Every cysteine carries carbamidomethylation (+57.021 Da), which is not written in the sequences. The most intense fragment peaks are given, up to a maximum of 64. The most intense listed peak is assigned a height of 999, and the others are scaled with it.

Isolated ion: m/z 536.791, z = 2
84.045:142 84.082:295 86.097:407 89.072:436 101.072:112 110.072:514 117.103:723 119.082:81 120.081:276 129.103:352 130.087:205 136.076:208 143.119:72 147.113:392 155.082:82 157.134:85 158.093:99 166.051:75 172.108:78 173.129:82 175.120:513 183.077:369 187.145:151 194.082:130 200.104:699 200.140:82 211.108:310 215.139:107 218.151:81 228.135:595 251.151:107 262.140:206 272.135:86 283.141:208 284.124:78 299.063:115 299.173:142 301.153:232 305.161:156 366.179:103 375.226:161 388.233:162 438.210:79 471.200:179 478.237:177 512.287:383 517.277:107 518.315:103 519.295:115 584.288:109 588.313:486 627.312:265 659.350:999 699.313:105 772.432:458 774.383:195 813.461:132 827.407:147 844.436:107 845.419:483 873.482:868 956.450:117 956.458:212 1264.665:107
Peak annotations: 175.120: y_1 | 388.233: y_3 | 517.277: y_4 | 588.313: y_5 | 659.350: y_6 | 772.432: y_7 | 873.482: y_8 | 200.104: b_2 | 301.153: b_3 | 158.093: y_1-NH3 | 272.135: y_2-NH3 | 183.077: b_2-NH3 | 283.141: b_3-H2O | 284.124: b_3-NH3 | 172.108: a_2 | 84.045: imm. E-H2O | 86.097: imm. L/I | 101.072: imm. Q
Candidate: AQTLAAEVNR (confidence 0.99)
Share of listed intensity explained: 40% | Bond coverage: 7 of 9 | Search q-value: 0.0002 | Organism: Streptomyces rimosus | Neutral mass: 1071.567 Da

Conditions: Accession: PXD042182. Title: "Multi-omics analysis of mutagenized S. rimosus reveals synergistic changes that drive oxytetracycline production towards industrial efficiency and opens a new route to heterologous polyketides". Derived from Streptomyces rimosus subsp. rimosus. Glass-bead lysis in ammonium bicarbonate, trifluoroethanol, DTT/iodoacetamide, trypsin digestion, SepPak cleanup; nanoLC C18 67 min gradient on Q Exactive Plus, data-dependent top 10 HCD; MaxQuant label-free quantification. Experimental condition: material: cells. For digestion, trypsin was used. Fragment peaks have been charge-reduced to 1+ wherever their charge could be determined.